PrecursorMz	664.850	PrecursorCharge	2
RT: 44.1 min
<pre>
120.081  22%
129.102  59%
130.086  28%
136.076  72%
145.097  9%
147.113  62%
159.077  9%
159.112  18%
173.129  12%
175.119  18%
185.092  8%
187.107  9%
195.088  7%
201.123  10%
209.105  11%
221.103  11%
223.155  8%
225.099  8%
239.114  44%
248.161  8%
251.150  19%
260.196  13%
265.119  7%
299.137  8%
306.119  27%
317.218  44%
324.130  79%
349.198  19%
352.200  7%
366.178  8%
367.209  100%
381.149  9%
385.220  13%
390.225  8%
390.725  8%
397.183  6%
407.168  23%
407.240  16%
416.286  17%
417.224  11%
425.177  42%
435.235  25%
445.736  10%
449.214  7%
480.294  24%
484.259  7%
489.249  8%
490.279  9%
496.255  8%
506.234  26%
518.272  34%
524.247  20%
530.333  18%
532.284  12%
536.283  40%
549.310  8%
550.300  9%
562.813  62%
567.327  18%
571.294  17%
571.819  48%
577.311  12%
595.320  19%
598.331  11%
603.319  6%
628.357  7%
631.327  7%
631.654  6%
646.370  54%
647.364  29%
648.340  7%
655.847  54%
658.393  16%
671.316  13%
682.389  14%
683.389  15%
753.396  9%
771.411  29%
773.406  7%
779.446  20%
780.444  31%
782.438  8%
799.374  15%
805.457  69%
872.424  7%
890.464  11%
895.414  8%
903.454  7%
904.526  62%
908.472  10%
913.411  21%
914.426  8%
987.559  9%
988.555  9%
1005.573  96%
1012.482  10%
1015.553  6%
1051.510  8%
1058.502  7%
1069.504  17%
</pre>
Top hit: DAHTVFQNVGLK (prob. 0.99)
Mods: none; Chemical formula: C59H93N17O18; Share of listed intensity explained: 53%; Backbone bonds with an ion: 10 of 11; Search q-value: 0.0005; Observed mass: 1327.685 Da; Cleavage: one end was not made by the enzyme; Stretches of unproven order: D1-A2
Peaks accounted for: 120.081 = imm F; 129.102 = y1-H2O; 130.086 = y1-NH3; 147.113 = y1; 159.077 = a2; 173.129 = int(TV-CO); 201.123 = int(TV); 209.105 = int(AH); 221.103 = int(HT-H2O); 239.114 = int(HT); 260.196 = y2; 306.119 = b3-H2O; 317.218 = y3; 324.130 = b3; 397.183 = a4; 407.168 = b4-H2O; 416.286 = y4; 425.177 = b4; 496.255 = a5; 506.234 = b5-H2O; 524.247 = b5; 530.333 = y5; 562.813 = y10-H2O^2; 571.819 = y10^2; 598.331 = y11-H2O^2; 655.847 = parent-H2O^2; 658.393 = y6; 671.316 = b6; 799.374 = b7; 805.457 = y7; 895.414 = b8-H2O; 904.526 = y8; 913.411 = b8; 987.559 = y9-H2O; 988.555 = y9-NH3; 1005.573 = y9; 1012.482 = b9; 1069.504 = b10

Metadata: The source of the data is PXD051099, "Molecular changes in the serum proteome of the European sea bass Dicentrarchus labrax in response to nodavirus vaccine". Sample origin: Dicentrarchus labrax. Sample conditions: material: blood serum. Protease: trypsin. Acquisition instrument: Orbitrap Exploris 480.